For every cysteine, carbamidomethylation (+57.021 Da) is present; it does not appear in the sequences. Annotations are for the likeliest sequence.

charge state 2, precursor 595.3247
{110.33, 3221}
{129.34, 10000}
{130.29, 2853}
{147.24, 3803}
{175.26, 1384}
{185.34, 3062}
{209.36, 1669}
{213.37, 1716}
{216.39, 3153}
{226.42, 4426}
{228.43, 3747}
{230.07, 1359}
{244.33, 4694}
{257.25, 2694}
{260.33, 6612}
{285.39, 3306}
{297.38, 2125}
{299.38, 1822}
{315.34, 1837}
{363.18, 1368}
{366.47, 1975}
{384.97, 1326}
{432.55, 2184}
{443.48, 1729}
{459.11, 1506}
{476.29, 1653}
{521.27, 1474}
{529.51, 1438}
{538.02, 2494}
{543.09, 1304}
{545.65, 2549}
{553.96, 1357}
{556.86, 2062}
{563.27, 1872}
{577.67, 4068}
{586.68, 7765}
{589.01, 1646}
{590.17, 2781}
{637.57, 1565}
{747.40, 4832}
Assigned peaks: 147.24: y1 +K, 260.33: y2 +L, 432.55: y4 +GD, 747.40: y7 +TTL, 538.02: y10^2 +KAQ, 244.33: b2 +DK, 315.34: b3 +A, 443.48: b4 +Q, 129.34: y1-H2O, 297.38: b3-H2O, 216.39: a2, 586.68: p-H2O^2
Suggested sequence: DKAQTTLGDLK
Confidence: 99%
Mods: none | Formula: C50H88N14O19 | Calculated mass: 1188.6350 Da | Backbone bonds with an ion: 7 of 10 | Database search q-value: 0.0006 | From protein: Complexin-3 (Cplx3, Q8R1B5) | Protein positions: 139-149 | Residues whose order the peaks leave open: T5-L7, G8-D9

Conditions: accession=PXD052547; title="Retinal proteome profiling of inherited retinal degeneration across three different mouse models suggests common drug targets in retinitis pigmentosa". Organism: Mus musculus. Sample conditions: material: retina; genotype: RhoP23H/WT heterozygous; health: retinitis pigmentosa model (autosomal dominant). Proteolysis: trypsin. Mass spectrometer Orbitrap Fusion Lumos, fragmentation HCD. The fragment scans are low resolution (about ±0.5 m/z).